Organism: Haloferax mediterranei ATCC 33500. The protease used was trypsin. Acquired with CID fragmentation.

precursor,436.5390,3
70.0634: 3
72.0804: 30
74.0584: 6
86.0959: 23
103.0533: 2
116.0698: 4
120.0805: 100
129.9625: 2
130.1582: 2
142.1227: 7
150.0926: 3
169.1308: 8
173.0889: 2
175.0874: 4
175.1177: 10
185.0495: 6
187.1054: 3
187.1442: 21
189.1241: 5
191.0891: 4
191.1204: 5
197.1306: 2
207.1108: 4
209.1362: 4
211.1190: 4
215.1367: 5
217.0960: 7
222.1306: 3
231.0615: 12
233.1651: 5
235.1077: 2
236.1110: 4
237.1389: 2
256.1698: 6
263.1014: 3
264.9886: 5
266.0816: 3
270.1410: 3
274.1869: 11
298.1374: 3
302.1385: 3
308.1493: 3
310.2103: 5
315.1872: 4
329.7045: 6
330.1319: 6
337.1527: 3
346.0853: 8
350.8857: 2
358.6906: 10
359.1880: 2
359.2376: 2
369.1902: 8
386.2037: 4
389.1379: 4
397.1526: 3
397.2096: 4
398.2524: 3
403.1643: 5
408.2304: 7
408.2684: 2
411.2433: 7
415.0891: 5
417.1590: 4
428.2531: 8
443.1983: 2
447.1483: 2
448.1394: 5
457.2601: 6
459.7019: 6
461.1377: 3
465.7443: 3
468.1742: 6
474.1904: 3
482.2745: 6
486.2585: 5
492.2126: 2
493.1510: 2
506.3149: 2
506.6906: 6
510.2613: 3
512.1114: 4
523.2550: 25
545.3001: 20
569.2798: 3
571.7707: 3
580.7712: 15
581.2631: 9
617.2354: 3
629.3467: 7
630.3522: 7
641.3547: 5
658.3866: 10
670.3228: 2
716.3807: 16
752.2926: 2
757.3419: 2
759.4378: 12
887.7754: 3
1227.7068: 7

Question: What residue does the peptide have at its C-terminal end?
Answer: It is arginine (R).

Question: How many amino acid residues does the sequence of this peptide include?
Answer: The peptide is 11 residues long.

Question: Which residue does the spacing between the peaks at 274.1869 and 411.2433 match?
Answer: The observed gap, 137.0564, agrees with the residue mass of histidine (H), 137.0589.

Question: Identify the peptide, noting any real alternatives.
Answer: FDDDVSFAHVR, probability 0.99

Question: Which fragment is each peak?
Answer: 175.1177 -> y1 | 274.1869 -> y2 | 411.2433 -> y3 | 482.2745 -> y4 | 629.3467 -> y5 | 716.3807 -> y6 | 358.6906 -> y6++ | 408.2304 -> y7++ | 465.7443 -> y8++ | 523.2550 -> y9++ | 580.7712 -> y10++ | 263.1014 -> b2 | 493.1510 -> b4 | 571.7707 -> y10-H2O++ | 235.1077 -> a2 | 346.0853 -> internal DDD | 417.1590 -> internal DDVS | 443.1983 -> internal SFAH | 72.0804 -> imm(V) | 120.0805 -> imm(F)

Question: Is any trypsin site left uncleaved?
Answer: Zero.

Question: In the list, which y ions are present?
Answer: y1, y2, y3, y4, y5, y6, y7, y8, y9 and y10.

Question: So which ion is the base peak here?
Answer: Ion: imm(F). m/z: 120.0805. Corresponds to the immonium ion of phenylalanine.

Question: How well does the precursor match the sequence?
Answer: The calculated value is m/z 436.5387, and the resulting error is +0.7 ppm.